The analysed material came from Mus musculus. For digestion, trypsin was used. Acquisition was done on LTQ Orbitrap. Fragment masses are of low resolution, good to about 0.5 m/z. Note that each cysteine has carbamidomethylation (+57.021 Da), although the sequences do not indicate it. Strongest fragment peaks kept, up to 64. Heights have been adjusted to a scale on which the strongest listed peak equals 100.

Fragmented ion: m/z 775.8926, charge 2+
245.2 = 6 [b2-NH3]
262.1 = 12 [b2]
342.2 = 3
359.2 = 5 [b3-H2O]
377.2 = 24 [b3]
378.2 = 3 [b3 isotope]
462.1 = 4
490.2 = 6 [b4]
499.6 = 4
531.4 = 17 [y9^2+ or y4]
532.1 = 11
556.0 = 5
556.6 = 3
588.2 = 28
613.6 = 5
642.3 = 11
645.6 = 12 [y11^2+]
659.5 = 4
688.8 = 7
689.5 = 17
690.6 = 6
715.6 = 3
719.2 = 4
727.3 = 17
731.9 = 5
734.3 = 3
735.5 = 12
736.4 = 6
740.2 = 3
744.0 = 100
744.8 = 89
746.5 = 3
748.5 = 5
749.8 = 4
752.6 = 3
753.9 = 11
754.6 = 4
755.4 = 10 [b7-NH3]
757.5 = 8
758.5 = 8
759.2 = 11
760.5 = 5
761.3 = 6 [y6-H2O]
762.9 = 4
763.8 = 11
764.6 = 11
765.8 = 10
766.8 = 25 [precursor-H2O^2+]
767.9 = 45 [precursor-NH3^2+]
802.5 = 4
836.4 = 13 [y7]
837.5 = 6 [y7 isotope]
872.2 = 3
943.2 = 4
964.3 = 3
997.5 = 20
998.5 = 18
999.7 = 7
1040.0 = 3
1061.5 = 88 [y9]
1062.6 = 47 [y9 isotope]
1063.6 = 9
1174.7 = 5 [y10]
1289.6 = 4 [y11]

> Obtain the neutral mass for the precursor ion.
Computed: 1549.771 Da. Method: (m/z − 1.00728) × 2.

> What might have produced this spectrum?
NFDIPKGM(+15.99)TGIWR (0.99)

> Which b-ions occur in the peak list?
b2, b3 and b4.

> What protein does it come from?
Chloride intracellular channel protein 4 (Clic4, Q9QYB1), residues 207 to 219.

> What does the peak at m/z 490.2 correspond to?
The ion b4 gives the peak at m/z 490.2; it corresponds to the first 4 residues (NFDI), charge 1+.